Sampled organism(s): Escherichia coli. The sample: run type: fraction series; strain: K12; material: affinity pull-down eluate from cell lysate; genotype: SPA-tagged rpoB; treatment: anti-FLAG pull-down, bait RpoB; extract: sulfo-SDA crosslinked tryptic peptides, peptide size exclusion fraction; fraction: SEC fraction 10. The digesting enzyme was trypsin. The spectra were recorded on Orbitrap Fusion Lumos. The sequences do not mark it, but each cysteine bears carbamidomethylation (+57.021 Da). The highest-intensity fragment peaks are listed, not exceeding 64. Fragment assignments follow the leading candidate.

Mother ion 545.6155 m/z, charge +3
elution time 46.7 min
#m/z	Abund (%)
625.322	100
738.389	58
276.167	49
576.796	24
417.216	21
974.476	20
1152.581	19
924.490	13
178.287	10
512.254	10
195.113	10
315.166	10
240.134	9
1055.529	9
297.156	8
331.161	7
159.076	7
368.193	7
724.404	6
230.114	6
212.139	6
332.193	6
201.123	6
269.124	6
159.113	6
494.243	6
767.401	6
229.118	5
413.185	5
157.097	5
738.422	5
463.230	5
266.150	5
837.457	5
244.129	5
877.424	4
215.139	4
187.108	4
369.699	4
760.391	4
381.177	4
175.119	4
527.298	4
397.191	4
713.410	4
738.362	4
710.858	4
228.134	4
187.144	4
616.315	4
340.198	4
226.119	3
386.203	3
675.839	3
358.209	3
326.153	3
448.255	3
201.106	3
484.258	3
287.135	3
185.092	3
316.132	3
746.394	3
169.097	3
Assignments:
- 175.119: y1
- 276.167: y2
- 738.389: y6
- 369.699: y6²⁺
- 837.457: y7
- 924.490: y8
- 1055.529: y9
- 1152.581: y10
- 576.796: y10²⁺
- 625.322: y11²⁺
- 159.076: b2
- 315.166: b4
- 386.203: b5
- 244.129: y4-NH3²⁺
- 616.315: y11-H2O²⁺
- 240.134: b3-H2O
- 297.156: b4-H2O
- 368.193: b5-H2O
- 358.209: a5
- 157.097: int. VG
- 159.113: int. SV-CO
- 169.097: int. AP
- 187.108: int. SV
- 195.113: int. PP
- 201.123: int. ID-CO
- 226.119: int. GAP
- 228.134: int. VGA
- 229.118: int. ID
- 266.150: int. APP
- 316.132: int. PMS
- 326.153: int. PPM
- 397.191: int. APPM
- 413.185: int. PPMS
- 463.230: int. PHID
- 512.254: int. PPMSV
Sequence: ASVGAPPMSVPHIDTR
Conf.: secure
Mods: none | Mass error: +0.0 ppm | Share of listed intensity explained: 72% | Cleavages seen: 10 of 15 | Protein match: Malate:quinone oxidoreductase (mqo, Q8XE45) | Taxon: Escherichia coli | Observed mass: 1633.825 Da